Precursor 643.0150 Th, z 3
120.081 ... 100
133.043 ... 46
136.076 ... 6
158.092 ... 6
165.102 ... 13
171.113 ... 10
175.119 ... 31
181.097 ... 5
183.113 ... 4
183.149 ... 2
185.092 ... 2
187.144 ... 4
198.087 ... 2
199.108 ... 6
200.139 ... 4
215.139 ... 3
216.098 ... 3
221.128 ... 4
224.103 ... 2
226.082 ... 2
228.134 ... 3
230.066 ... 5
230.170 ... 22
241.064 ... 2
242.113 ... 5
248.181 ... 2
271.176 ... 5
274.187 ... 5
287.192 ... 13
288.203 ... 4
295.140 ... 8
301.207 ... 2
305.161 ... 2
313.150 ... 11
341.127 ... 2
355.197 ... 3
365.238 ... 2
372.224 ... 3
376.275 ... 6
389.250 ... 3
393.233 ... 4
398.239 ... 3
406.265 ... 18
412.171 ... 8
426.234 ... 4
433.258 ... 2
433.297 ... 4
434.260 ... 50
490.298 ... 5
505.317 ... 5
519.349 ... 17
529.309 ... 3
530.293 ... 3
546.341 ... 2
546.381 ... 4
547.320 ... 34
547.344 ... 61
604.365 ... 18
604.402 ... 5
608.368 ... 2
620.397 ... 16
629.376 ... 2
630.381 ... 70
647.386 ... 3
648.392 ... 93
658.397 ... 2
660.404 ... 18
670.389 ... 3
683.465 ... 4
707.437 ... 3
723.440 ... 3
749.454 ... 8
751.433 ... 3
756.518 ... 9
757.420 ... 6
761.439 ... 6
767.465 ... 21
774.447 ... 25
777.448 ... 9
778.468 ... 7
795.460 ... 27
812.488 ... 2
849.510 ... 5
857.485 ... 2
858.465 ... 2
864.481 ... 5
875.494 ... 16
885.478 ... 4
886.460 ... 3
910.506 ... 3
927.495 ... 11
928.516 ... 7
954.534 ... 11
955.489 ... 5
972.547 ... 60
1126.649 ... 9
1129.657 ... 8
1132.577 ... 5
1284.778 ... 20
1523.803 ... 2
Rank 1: [+229.1629]-GFLTFC[+57.0215]PTNLGTTIR [0.99]
Mods: a TMT 6/10/11-plex tag on the N-terminus and carbamidomethylation on C6
Formula: C84[13C]4H140N21[15N]O24S
Monoisotopic mass: 1926.0236 Da
Intensity explained: 78%
Backbone bonds with an ion: 14 of 14
Termini: one end was not made by the enzyme
Order not fixed by the main ion series: none
Matched peaks: [(120.08, "imm(F)"), (133.04, "imm(C(cam))"), (158.09, "y1-17"), (171.11, "int. LG"), (175.12, "y1"), (181.10, "int. PT-18"), (187.14, "int. LT-28"), (198.09, "int. TN-18"), (199.11, "int. PT"), (200.14, "int. NL-28"), (215.14, "int. LT"), (216.10, "int. TN"), (228.13, "int. NL"), (230.17, "cleaved tag"), (271.18, "y2-17"), (287.19, "b1"), (288.20, "y2"), (295.14, "int. PTN-18"), (313.15, "int. PTN"), (372.22, "y3-17"), (389.25, "y3"), (406.27, "a2"), (426.23, "int. PTNL"), (434.26, "b2"), (490.30, "y4"), (519.35, "a3"), (529.31, "y5-18"), (530.29, "y5-17"), (547.32, "y5"), (547.34, "b3"), (620.40, "a4"), (630.38, "b4-18"), (648.39, "b4"), (660.40, "y6"), (757.42, "y7-17"), (767.47, "a5"), (774.45, "y7"), (777.45, "b5-18"), (795.46, "b5"), (857.49, "y8-18"), (858.47, "y8-17"), (875.49, "y8"), (927.50, "a6"), (954.53, "y9-18"), (955.49, "b6"), (972.55, "y9"), (1132.58, "y10")]

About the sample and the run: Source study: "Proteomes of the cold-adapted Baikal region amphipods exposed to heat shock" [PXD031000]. Sample details: organism: Eulimnogammarus verrucosus; material: whole body; mixed conditions: heat shock (24.6 °C, 24 h), control 6 °C before and after exposition, pooled reference. Digest: trypsin. The instrument was Q Exactive. Multiply charged fragments may be listed at their singly charged m/z, since the data were charge-deconvoluted.